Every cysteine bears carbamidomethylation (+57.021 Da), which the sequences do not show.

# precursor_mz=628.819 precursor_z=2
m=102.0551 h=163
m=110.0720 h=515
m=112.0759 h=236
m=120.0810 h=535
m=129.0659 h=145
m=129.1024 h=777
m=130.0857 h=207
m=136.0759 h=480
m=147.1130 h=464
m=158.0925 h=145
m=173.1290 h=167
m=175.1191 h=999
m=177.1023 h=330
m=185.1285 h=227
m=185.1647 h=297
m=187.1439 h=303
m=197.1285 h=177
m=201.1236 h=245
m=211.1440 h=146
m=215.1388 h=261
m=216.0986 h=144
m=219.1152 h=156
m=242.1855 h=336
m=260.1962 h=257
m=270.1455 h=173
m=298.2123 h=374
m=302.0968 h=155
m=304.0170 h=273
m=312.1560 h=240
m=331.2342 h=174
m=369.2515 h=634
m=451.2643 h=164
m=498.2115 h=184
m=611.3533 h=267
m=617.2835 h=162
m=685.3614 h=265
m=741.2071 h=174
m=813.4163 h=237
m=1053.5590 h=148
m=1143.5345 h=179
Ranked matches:
#1 LSNEQAYYLR	0.99
PTMs: none | Elemental formula: C56H85N15O18 | Calculated mass: 1255.6197 Da | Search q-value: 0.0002 | Protein: 4Fe-4S Mo/W bis-MGD-type domain-containing protein (HCBAA847_0623, A0AAI8MLF7) | Position in protein: 158-167 | Organism: Helicobacter cinaedi | Measured neutral mass: 1255.623 Da
Ion assignments:
m=102.0551 h=163 [imm(E)]
m=110.0720 h=515 [unassigned]
m=112.0759 h=236 [unassigned]
m=120.0810 h=535 [unassigned]
m=129.0659 h=145 [unassigned]
m=129.1024 h=777 [unassigned]
m=130.0857 h=207 [unassigned]
m=136.0759 h=480 [imm(Y)]
m=147.1130 h=464 [unassigned]
m=158.0925 h=145 [y1-NH3]
m=173.1290 h=167 [a2]
m=175.1191 h=999 [y1]
m=177.1023 h=330 [unassigned]
m=185.1285 h=227 [unassigned]
m=185.1647 h=297 [unassigned]
m=187.1439 h=303 [unassigned]
m=197.1285 h=177 [unassigned]
m=201.1236 h=245 [b2]
m=211.1440 h=146 [unassigned]
m=215.1388 h=261 [unassigned]
m=216.0986 h=144 [unassigned]
m=219.1152 h=156 [unassigned]
m=242.1855 h=336 [unassigned]
m=260.1962 h=257 [unassigned]
m=270.1455 h=173 [unassigned]
m=298.2123 h=374 [unassigned]
m=302.0968 h=155 [unassigned]
m=304.0170 h=273 [unassigned]
m=312.1560 h=240 [unassigned]
m=331.2342 h=174 [unassigned]
m=369.2515 h=634 [unassigned]
m=451.2643 h=164 [y3]
m=498.2115 h=184 [unassigned]
m=611.3533 h=267 [unassigned]
m=617.2835 h=162 [unassigned]
m=685.3614 h=265 [y5]
m=741.2071 h=174 [unassigned]
m=813.4163 h=237 [y6]
m=1053.5590 h=148 [unassigned]
m=1143.5345 h=179 [y9]

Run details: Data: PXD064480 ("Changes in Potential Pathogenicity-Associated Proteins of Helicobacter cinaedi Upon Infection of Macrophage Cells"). Species: Helicobacter cinaedi CCUG 18818 = ATCC BAA-847. Experimental condition: strain: ATCC BAA-847. The peptides result from digestion with trypsin. The mass spectrometer was Q Exactive HF.